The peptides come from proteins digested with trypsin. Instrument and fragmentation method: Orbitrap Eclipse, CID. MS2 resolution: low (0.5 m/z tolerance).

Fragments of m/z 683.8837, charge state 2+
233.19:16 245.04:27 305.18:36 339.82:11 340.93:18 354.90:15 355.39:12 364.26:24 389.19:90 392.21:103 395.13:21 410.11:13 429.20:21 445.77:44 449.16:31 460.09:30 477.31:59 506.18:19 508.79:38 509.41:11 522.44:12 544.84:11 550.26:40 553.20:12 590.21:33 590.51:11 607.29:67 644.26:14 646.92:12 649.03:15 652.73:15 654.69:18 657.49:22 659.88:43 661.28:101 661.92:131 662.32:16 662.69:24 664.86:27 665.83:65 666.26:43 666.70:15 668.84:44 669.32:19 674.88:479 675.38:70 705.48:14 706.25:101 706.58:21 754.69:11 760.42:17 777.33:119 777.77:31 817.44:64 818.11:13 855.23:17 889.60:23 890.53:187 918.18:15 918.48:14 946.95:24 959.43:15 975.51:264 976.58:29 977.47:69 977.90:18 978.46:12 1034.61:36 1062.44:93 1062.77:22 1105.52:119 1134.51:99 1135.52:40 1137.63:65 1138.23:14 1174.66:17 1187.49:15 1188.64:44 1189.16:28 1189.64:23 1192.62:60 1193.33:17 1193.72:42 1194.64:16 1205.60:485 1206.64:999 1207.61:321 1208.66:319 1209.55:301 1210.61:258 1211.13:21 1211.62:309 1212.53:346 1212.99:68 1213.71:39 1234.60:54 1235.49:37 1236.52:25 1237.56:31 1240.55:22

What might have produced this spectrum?
(+304.21)-SGTGVALSGASR, 99%

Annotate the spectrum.
674.88 prec-H2O^2+; 975.51 y11; 890.53 b7; 777.33 b6; 1105.52 b10; 392.21 b1; 661.28 y7; 706.25 b5; 977.47 b8; 607.29 b4; 817.44 y9; 1192.62 b11; 477.31 y5; 550.26 b3; 1034.61 b9; 590.21 y6; 449.16 b2; 976.58 y11 13C; 245.04 y2-NH3; 364.26 a1

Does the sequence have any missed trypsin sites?
The peptide contains none.

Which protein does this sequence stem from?
Cupin type-2 domain-containing protein (KY5_0703, A0A291Q1W4), residues 196 to 207.

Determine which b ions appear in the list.
b1, b2, b3, b4, b5, b6, b7, b8, b9, b10 and b11.